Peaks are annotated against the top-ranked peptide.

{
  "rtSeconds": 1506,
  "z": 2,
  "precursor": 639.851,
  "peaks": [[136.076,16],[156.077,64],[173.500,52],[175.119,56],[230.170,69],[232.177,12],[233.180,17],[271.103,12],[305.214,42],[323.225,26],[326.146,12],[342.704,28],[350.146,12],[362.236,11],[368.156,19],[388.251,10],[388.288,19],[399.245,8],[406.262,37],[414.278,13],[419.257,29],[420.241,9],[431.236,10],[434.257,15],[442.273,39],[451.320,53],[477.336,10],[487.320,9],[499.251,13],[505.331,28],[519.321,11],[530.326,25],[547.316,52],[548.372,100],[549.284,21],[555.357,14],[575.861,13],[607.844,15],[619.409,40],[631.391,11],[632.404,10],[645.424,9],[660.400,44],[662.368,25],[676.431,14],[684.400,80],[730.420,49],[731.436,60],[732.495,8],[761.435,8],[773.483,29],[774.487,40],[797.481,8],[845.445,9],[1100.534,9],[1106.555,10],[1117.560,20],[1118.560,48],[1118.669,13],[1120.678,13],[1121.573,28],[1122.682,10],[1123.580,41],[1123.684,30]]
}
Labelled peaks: y1 175.119, whole tag 305.214, a1 406.262, y4 431.236, b1 434.257, b2 549.284, b3 662.368, y7 730.420, b4 761.435, y8 845.445
Best hit: (tmtpro)-EDLVSAGQR
Estimated probability: 0.90
Other contenders: nothing close
Mods: a TMTpro tag on the N-terminus
Formula: C47[13C]7H92N14[15N]2O19
Calculated monoisotopic mass: 1277.6900 Da
Share of listed intensity explained: 16%
Order not shown by the fragments: A6-Q8

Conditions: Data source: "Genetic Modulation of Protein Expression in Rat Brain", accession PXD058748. Material from Rattus norvegicus was analysed. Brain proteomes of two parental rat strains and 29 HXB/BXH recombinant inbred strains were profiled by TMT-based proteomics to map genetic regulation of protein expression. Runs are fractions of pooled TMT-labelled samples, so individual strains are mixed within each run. Sample conditions: material: whole brain. Proteins were subjected to digestion with trypsin. How were the spectra acquired? On Orbitrap Fusion, using HCD.